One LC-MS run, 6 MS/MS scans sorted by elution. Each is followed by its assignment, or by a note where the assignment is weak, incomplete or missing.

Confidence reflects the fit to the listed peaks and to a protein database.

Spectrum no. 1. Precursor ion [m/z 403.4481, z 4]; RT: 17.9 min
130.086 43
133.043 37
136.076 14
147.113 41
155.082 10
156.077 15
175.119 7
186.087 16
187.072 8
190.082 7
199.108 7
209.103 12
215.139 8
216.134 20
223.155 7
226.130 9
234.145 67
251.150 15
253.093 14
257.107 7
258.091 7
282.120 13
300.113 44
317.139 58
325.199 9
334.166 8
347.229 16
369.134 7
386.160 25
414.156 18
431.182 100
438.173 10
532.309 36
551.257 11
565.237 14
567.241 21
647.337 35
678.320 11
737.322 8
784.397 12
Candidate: C(+57.02)RNPGELHN(+0.98)GQISK
Assignment confidence: 0.99
Alternatives: none found
Modifications: carbamidomethylation on C1 and deamidation on N9
Mass error: +0.1 ppm
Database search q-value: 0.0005
Observed mass: 1609.763 Da
Fragment annotation: 431.18: b3, 234.15: y2, 317.14: b2, 300.11: b2-17, 130.09: y1-17, 147.11: y1, 133.04: a1, 532.31: y5, 647.34: y6, 567.24: b5-18, 216.13: y2-18, 414.16: b3-17, 186.09: int. GQ, 347.23: y3, 251.15: int. LH, 253.09: int. HN(+0.98), 784.40: y7, 155.08: int. PG, 438.17: int. HN(+0.98)GQ, 187.07: int. GE, 223.16: int. LH-28

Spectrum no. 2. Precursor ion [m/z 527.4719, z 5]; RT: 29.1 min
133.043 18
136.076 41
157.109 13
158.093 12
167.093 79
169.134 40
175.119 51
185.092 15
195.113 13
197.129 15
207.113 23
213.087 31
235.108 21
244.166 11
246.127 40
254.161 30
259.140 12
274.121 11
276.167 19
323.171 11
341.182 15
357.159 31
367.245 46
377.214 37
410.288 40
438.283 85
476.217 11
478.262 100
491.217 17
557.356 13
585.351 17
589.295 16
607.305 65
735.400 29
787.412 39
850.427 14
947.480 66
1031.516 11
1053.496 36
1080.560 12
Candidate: RPIAFSDH(+57.02)VHPVC(+57.02)LPDKETTTR
Assignment confidence: 0.65
Alternatives: none found
Observed mass: 2632.323 Da
Fragment annotation: 478.26: y4, 438.28: b4, 947.48: y8, 607.31: y5, 175.12: y1, 367.25: b3, 169.13: int. PV-28, 246.13: int. C(+57.02)L-28, 410.29: a4, 787.41: b7, 377.21: y3, 213.09: int. PD, 357.16: int. PVC(+57.02), 254.16: b2, 735.40: y6, 207.11: int. FS-28, 235.11: int. FS, 276.17: y2, 133.04: imm C(cam), 585.35: b5, 589.30: y5-18, 341.18: int. PDK, 197.13: int. PV, 185.09: int. PD-28, 850.43: y7, 157.11: y1-18, 557.36: a5, 1080.56: b9, 259.14: y2-17, 158.09: y1-17, 274.12: int. C(+57.02)L

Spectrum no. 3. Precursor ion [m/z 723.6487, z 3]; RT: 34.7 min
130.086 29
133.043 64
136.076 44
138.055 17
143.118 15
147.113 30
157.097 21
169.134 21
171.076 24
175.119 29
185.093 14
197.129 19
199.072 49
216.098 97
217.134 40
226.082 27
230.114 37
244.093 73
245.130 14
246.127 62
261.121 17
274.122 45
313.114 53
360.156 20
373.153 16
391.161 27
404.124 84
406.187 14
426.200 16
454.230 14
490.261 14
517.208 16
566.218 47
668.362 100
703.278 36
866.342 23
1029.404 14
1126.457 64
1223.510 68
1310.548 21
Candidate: (+57.02)-GEC(+57.02)LITQSPPYYHC(+57.02)AC(+57.02)R
Assignment confidence: 0.75
Alternatives: none found
Observed mass: 2167.924 Da
Fragment annotation: 216.10: a2, 404.12: b3, 244.09: b2, 1223.51: y9, 133.04: imm C(cam), 1126.46: y8, 246.13: int. C(+57.02)L-28, 566.22: y4, 274.12: int. C(+57.02)L, 136.08: imm Y, 230.11: int. TQ, 703.28: y5, 175.12: y1, 226.08: b2-18, 866.34: y6, 1310.55: y10, 157.10: int. SP-28, 517.21: b4, 185.09: int. SP, 1029.40: y7, 406.19: y3

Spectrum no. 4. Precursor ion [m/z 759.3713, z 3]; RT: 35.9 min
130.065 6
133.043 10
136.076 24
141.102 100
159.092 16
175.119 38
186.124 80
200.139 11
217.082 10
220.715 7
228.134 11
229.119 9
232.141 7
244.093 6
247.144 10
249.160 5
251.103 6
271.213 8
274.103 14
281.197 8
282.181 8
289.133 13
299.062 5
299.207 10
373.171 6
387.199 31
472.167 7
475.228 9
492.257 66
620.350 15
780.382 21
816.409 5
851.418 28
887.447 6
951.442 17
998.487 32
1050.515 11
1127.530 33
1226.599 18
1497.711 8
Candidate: (+57.02)-KLYSETGDVVEFAC(+57.02)KPGYR
Assignment confidence: 0.85
Alternatives: none found
Modifications: carbamidomethylation on the N-terminus and carbamidomethylation on C14
Mass error: -1.0 ppm
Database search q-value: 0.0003
Observed mass: 2275.092 Da
Fragment annotation: 141.10: b2-18^2+, 186.12: b1, 492.26: y4, 175.12: y1, 1127.53: y9, 998.49: y8, 851.42: y7, 136.08: imm Y, 780.38: y6, 1226.60: y10, 951.44: b8, 620.35: y5, 274.10: int. TGD, 289.13: int. C(+57.02)K, 1050.52: b9, 217.08: int. SE, 133.04: imm C(cam), 299.21: b2, 475.23: y4-17, 229.12: int. VE, 282.18: b2-17, 1497.71: y13, 281.20: b2-18, 271.21: a2, 251.10: int. YS, 373.17: int. TGDV

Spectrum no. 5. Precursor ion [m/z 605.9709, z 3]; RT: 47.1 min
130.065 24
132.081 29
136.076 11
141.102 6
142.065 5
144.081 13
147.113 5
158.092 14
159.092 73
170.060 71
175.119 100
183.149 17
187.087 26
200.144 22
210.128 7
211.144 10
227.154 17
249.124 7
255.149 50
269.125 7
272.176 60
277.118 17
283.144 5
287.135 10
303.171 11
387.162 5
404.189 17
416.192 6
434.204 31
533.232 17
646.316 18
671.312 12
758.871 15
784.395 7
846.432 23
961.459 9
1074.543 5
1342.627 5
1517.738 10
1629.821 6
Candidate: WINGDRIDSLLENDR
Assignment confidence: 0.99
Alternatives: none found
Modifications: none
Mass error: -0.1 ppm
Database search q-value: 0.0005
Observed mass: 1814.891 Da
Specificity: one end was not made by the enzyme
Fragment annotation: 175.12: y1, 159.09: imm W, 272.18: a2, 846.43: y7, 646.32: y5, 404.19: y3, 533.23: y4, 758.87: y13^2+, 158.09: y1-17, 961.46: y8, 1629.82: y14, 1074.54: y9, 387.16: y3-17

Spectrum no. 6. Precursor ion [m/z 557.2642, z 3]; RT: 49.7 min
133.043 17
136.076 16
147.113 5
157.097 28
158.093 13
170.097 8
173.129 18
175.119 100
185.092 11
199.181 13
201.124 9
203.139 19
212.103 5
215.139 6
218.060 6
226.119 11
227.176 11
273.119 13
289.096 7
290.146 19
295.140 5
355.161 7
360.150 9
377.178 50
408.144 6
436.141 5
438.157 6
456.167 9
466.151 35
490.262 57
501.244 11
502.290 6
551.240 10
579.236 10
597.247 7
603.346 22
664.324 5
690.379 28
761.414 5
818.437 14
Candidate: SPQELLC(+57.02)GASLISDR + an aluminium ion in place of three protons (+23.958 Da) (site open)
Assignment confidence: 0.90
Alternatives: none found
Observed mass: 1668.771 Da
Fragment annotation: 175.12: y1, 490.26: y4, 377.18: y3, 466.15: b4, 690.38: y6, 157.10: a2, 603.35: y5, 290.15: y2, 173.13: int. SL-28, 133.04: imm C(cam), 818.44: y8, 158.09: y1-17, 273.12: y2-17, 199.18: int. LL-28, 226.12: int. PQ, 185.09: b2, 227.18: int. LL, 551.24: a5, 579.24: b5, 360.15: y3-17, 201.12: int. SL, 289.10: int. C(+57.02)GA, 218.06: int. C(+57.02)G, 438.16: a4, 295.14: b3-18, 761.41: y7

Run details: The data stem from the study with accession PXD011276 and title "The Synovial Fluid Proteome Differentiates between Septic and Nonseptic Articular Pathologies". Sample species: Equus caballus. The study profiles the equine synovial fluid proteome to find protein markers that separate septic from non-septic joint disease, and osteoarthritis from osteochondrosis. Synovial fluid from clinically diagnosed horses and from healthy abattoir joints was compared by label-free quantitative proteomics. The runs here cover the healthy, osteoarthritis and osteochondrosis groups. Conditions of this sample: material: synovial fluid; health: healthy; collection: post mortem, abattoir; extract: ProteoMiner low-abundance protein enrichment, on-bead tryptic digest. The protease used was trypsin. Note that the instrument was Q Exactive.